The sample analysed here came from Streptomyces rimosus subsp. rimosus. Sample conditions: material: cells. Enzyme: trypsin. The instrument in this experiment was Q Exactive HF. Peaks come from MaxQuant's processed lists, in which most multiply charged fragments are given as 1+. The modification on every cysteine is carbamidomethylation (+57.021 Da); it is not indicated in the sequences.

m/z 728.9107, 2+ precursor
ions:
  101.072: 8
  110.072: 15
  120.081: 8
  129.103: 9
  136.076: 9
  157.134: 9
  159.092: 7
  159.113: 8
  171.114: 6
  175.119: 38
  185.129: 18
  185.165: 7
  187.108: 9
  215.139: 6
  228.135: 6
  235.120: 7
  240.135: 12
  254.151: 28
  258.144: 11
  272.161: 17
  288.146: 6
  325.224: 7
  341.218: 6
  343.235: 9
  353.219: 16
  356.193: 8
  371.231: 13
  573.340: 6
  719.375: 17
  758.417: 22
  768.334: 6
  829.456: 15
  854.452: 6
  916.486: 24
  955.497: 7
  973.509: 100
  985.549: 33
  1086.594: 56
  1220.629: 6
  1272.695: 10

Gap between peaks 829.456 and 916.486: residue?
The gap is 87.030, which matches serine (S), residue mass 87.032.

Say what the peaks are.
175.119 y1
573.340 y5
758.417 y7
829.456 y8
916.486 y9
973.509 y10
1086.594 y11
1272.695 y13
185.129 b2
272.161 b3
371.231 b4
955.497 y10-H2O
254.151 b3-H2O
353.219 b4-H2O
157.134 a2
343.235 a4
159.113 internal-SV-CO
171.114 internal-LG
187.108 internal-SV
240.135 internal-ASV-H2O
258.144 internal-ASV
101.072 immonium Q

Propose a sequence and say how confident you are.
IASVLGSAGQALVDR - confident, 99%